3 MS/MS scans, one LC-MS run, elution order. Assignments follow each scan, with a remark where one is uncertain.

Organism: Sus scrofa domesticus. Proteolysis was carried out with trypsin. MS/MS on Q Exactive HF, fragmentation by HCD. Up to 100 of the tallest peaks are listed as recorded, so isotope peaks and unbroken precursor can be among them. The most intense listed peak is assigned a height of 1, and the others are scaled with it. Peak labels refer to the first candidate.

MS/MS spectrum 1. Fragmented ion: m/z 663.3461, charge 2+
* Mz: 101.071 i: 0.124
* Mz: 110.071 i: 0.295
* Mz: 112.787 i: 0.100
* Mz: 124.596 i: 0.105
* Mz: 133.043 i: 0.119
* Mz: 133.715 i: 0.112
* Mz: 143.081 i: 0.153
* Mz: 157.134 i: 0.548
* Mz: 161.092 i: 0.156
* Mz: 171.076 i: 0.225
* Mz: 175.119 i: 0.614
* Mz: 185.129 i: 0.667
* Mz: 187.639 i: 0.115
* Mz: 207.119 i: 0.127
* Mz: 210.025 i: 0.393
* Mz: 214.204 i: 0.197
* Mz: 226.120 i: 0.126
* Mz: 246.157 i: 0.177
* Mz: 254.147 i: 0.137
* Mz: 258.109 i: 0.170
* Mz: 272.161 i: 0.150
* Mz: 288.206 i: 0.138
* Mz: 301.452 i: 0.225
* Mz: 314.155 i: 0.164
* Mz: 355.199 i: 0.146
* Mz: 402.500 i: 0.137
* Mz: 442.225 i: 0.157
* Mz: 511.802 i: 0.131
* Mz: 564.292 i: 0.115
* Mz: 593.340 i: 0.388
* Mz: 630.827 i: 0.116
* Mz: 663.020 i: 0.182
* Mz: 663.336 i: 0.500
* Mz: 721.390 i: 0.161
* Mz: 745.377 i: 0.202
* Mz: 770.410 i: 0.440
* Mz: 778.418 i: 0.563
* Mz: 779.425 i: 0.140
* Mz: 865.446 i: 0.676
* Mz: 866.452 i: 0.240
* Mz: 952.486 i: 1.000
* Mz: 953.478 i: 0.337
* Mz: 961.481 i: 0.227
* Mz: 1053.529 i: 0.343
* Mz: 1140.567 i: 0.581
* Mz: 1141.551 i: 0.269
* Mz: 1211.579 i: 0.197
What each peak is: y1 +R at 175.12, y2 +A at 246.16, y5 +SFL at 593.34, y6 +Q at 721.39, y7 +G at 778.42, y8 +S at 865.45, y9 +S at 952.49, y10 +T at 1053.53, y11 +S at 1140.57, y12 +A at 1211.58, b2 +LA at 185.13, b3 +S at 272.16, b3-H2O at 254.15, b4-H2O at 355.20, b5-H2O at 442.23, a2 at 157.13, Q immonium at 101.07, y7 M+1 at 779.43, y8 M+1 at 866.45
Interpretation: LASTSSGQSFLAR picked at isotope +1, 99%

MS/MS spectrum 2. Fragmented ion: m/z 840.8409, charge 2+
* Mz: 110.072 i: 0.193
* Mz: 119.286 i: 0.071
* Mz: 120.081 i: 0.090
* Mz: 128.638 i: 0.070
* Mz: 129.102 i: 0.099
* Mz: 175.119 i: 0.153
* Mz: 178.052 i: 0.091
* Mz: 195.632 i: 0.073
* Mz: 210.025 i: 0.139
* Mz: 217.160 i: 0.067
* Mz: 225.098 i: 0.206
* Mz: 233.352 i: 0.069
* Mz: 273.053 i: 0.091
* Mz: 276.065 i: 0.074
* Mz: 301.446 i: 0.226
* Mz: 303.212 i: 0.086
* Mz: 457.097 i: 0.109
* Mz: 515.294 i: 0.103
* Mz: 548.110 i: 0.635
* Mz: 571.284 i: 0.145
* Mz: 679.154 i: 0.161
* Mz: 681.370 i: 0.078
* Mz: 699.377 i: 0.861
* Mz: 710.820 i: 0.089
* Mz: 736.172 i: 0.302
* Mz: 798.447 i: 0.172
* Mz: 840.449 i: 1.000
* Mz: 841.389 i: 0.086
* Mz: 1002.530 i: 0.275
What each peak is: y2 +RK at 303.21, y4 +PD at 515.29, y6 +PS at 699.38, y7 +V at 798.45, y9 +GF at 1002.53, b2 +C(pyrocam)E at 273.05, b4 +C(cam)D at 548.11, b5 +M at 679.15, b6 +G at 736.17, y1-H2O at 129.10, y6-H2O at 681.37, int C(cam)D at 276.07, F immonium at 120.08
Interpretation: C(pyrocam)EC(cam)DMGFVPSPDRK, 75%

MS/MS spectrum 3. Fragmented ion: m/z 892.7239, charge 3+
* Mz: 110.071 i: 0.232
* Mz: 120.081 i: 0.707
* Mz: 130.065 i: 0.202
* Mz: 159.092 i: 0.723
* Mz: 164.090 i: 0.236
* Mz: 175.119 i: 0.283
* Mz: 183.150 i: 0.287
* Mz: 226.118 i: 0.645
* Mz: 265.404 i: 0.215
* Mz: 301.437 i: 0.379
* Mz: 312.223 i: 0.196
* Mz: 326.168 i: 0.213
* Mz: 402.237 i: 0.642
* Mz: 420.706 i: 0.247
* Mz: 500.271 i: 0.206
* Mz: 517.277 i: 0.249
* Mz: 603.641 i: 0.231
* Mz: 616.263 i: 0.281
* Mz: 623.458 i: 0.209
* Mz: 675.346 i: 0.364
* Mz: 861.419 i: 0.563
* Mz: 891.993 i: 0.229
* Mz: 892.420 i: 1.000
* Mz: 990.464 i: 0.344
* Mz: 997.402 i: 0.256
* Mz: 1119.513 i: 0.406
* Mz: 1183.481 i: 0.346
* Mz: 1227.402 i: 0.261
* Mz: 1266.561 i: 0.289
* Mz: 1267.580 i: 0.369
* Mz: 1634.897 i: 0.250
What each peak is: y1 +R at 175.12, y4 +DLN at 517.28, y6 +SA at 675.35, y7 +W at 861.42, y8 +E at 990.46, y9 +E at 1119.51, y10 +F at 1266.56, b10 at 997.40, b11 +W at 1183.48, int PQ at 226.12, H immonium at 110.07, F immonium at 120.08, W immonium at 159.09
Interpretation: ANHGPGMSMNWPQFEEWSADLNR picked at isotope +2, 90%